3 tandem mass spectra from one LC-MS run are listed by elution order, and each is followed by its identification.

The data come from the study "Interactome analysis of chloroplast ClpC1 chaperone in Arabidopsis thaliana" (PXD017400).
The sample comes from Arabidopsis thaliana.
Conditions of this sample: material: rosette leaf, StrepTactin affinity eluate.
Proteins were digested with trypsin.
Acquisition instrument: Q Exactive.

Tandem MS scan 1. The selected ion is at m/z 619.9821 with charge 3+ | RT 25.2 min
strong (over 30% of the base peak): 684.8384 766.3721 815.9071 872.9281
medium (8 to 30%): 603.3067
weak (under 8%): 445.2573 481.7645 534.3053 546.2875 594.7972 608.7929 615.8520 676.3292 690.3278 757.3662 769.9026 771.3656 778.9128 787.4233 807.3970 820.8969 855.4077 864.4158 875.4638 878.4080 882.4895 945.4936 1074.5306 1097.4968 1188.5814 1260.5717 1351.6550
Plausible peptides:
1. INVYYNEASGGRYVPR (near certain)
PTMs: none
Fragment assignments: 766.3721 is y13(2+) | 815.9071 is y14(2+) | 684.8384 is y12(2+) | 872.9281 is y15(2+) | 603.3067 is y11(2+) | 481.7645 is y9(2+) | 864.4158 is y15-17(2+) | 878.4080 is b7-18 | 1188.5814 is y11-17 | 945.4936 is y9-17 | 546.2875 is y10(2+) | 757.3662 is y13-18(2+) | 1351.6550 is y12-17 | 676.3292 is y12-17(2+) | 1074.5306 is y10-17 | 787.4233 is y7-17 | 807.3970 is y14-17(2+) | 534.3053 is y4 | 594.7972 is y11-17(2+)

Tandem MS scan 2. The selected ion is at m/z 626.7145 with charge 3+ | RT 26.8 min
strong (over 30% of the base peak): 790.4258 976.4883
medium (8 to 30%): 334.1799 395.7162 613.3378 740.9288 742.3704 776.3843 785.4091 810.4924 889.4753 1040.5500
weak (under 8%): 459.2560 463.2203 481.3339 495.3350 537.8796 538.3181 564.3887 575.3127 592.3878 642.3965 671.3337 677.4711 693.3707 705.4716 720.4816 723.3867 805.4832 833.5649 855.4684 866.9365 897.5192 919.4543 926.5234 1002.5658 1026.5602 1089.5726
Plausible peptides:
1. VGIKPPKGVLLYGPPGTGK (near certain)
PTMs: none
Fragment assignments: 740.9288 is y15(2+) | 776.3843 is y8 | 613.3378 is y7 | 889.4753 is y9 | 334.1799 is internal-LYG | 592.3878 is b6 | 459.2560 is y5 | 495.3350 is b5 | 1002.5658 is y10 | 720.4816 is b7 | 564.3887 is a6

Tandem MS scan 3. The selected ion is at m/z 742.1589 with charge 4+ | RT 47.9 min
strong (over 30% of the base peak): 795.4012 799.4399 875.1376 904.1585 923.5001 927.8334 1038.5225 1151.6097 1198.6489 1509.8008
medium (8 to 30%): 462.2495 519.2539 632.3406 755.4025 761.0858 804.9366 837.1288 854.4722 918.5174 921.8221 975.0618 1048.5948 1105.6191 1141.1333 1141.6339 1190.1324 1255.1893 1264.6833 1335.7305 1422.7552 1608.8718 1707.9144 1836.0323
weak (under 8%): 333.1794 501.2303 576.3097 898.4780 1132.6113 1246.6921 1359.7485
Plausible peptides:
1. AIASNIDANFLKVVSSAIIDKYIGESAR (near certain)
PTMs: none
Fragment assignments: 927.8334 is y26(3+) | 1198.6489 is y22(2+) | 1038.5225 is y9 | 904.1585 is y25(3+) | 799.4399 is y22(3+) | 1151.6097 is y10 | 795.4012 is y7 | 1509.8008 is y14 | 875.1376 is y24(3+) | 923.5001 is y8 | 837.1288 is y23(3+) | 1608.8718 is y15 | 854.4722 is y16(2+) | 918.5174 is y17(2+) | 1105.6191 is y20(2+) | 632.3406 is y6 | 975.0618 is y18(2+) | 519.2539 is y5 | 1255.1893 is y23(2+) | 1264.6833 is y11 | 1707.9144 is y16 | 1048.5948 is y19(2+) | 1141.6339 is y21(2+) M+1 | 1836.0323 is y17 | 1422.7552 is y13 | 804.9366 is y15(2+) | 755.4025 is y14(2+) | 1335.7305 is y12 | 761.0858 is y21(3+) | 1190.1324 is y22-17(2+) | 462.2495 is y8(2+) | 1141.1333 is y21(2+) | 1132.6113 is y21-17(2+) | 1246.6921 is y11-18 | 576.3097 is y10(2+)